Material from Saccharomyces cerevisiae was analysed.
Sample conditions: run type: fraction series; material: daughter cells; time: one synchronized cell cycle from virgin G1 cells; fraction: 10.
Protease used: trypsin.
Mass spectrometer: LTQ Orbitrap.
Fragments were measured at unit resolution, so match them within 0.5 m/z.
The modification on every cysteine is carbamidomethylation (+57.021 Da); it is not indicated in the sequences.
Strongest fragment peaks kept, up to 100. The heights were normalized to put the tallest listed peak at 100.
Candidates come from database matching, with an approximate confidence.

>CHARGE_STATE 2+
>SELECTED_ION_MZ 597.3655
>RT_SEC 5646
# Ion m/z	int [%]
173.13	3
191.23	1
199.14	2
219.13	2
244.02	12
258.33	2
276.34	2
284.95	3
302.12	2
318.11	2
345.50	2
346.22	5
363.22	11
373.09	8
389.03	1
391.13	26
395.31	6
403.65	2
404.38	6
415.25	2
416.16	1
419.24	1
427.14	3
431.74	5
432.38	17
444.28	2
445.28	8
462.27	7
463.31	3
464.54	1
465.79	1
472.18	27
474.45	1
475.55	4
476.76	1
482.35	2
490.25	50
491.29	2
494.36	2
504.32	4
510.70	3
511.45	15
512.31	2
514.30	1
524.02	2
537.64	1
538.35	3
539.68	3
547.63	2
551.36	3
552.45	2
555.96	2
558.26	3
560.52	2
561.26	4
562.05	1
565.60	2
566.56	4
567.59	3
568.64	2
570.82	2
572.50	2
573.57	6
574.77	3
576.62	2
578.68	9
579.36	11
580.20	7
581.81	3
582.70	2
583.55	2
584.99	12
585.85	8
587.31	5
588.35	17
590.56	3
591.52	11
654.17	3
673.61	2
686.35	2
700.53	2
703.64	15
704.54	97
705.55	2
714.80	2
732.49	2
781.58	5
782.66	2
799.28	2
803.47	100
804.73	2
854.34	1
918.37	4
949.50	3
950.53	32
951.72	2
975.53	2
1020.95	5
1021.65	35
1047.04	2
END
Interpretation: TAAFVIPVLEK[+6.0201] - secure
Modified residues: a heavy SILAC label on K11
Formula: C51[13C]6H94N12O15
Calculated mass: 1192.7163 Da
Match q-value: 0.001
Order not fixed by the main ion series: T1-A2, P7-V8, L9-K11
Annotation:
395.31	y3
591.52	y5
704.54	y6
803.47	y7
950.53	y8
1021.65	y9
511.45	y9 2+
173.13	b2
244.02	b3
391.13	b4
490.25	b5
373.09	b4-H2O
472.18	b5-H2O
781.58	b8-H2O
363.22	a4
588.35	precursor-H2O 2+
491.29	b5 13C
705.55	y6 13C
782.66	b8-H2O 13C
951.72	y8 13C